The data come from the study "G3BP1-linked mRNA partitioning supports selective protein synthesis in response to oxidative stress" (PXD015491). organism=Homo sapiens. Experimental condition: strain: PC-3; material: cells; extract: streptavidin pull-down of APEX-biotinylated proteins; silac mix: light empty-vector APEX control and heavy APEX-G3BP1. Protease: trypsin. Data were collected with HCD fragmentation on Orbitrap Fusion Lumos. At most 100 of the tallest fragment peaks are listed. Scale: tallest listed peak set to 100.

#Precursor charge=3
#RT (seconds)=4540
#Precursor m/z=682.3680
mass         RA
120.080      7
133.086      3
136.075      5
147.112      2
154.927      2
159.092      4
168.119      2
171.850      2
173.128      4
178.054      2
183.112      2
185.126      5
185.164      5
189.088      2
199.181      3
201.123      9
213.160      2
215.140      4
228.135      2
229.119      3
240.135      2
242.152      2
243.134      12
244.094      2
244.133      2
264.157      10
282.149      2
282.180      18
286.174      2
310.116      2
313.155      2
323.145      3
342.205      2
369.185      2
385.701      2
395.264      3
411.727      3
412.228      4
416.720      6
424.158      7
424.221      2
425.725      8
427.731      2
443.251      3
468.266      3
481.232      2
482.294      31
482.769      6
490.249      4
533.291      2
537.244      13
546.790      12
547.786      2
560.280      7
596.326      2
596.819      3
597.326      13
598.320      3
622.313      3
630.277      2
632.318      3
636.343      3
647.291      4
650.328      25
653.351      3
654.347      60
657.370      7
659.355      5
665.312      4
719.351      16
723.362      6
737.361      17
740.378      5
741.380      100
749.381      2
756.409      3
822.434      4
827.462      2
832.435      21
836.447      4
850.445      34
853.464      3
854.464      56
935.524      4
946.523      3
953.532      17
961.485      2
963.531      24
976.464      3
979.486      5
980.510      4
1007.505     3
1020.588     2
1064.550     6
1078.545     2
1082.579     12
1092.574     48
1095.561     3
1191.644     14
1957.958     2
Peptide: DGHNLISLLEVLSGDSLPR[+10.0083]
How sure: confident
Monoisotopic mass: 2044.0828 Da; Precursor mass error: -0.3 ppm; Explained intensity: 77%; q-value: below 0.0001; Observed mass: 2044.082 Da; Order not fixed by the main ion series: D1-H3
Ion assignments:
y1 185.126
y2 282.180
y3 395.264
y4 482.294
y5 597.326
y6 654.347
y7 741.380
y8 854.464
y8++ 427.731
y9 953.532
y10 1082.579
b3 310.116
b4 424.158
b5 537.244
b6 650.328
b7 737.361
b7++ 369.185
b8 850.445
b8++ 425.725
b9 963.531
b10 1092.574
b10++ 546.790
b11 1191.644
b11++ 596.326
y6-H2O 636.343
y7-H2O 723.362
y8-H2O 836.447
y9-H2O 935.524
y9-H2O++ 468.266
b6-H2O 632.318
b7-H2O 719.351
b8-H2O 832.435
b8-H2O++ 416.720
internal IS-CO 173.128
internal IS-H2O 183.112
internal VL-CO 185.164
internal IS 201.123
internal VL 213.160
internal LE-CO 215.140
internal NL 228.135
internal EV 229.119
internal LE 243.134
internal LEV 342.205
internal SLLE 443.251